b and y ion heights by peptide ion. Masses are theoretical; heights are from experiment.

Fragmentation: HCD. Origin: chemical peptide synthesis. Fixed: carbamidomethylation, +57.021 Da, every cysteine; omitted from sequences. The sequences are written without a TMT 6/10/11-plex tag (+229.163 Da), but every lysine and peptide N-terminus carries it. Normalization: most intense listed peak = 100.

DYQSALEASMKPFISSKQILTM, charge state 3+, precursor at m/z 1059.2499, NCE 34
251.106 / 5% y2
345.197 / 41% b1
508.260 / 14% b2
636.319 / 18% b3
723.351 / 14% b4
794.388 / 23% b5
841.945 / 100% b11^2
890.471 / 5% b12^2
907.472 / 18% b6
926.063 / 9% y12^2
962.591 / 5% y6
964.005 / 14% b13^2
1020.547 / 18% b14^2
1035.099 / 9% y14^2
1036.515 / 27% b7
1049.623 / 14% y7
1064.063 / 5% b15^2
1070.617 / 14% y15^2
1107.552 / 14% b8
1135.139 / 9% y16^2
1136.655 / 14% y8
1194.584 / 9% b9
1249.739 / 5% y9
1270.715 / 5% y19^2
1334.745 / 5% y20^2
1416.276 / 5% y21^2
1493.860 / 32% y11

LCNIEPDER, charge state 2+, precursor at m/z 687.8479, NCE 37
175.119 / 26% y1
304.162 / 100% y2
343.254 / 11% b1
503.285 / 8% b2
516.241 / 18% y4
617.328 / 21% b3
645.284 / 2% y5
730.412 / 14% b4
758.368 / 2% y6
859.455 / 24% b5
872.411 / 2% y7
1032.442 / 6% y8
1071.534 / 19% b7
1200.577 / 3% b8

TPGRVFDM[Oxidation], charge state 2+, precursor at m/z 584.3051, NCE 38
166.053 / 7% y1
281.080 / 9% y2
321.200 / 16% b4^2
331.218 / 39% b1
370.734 / 3% b5^2
428.149 / 3% y3
444.269 / 9% b6^2
485.292 / 4% b3
501.782 / 100% b7^2
837.392 / 8% y7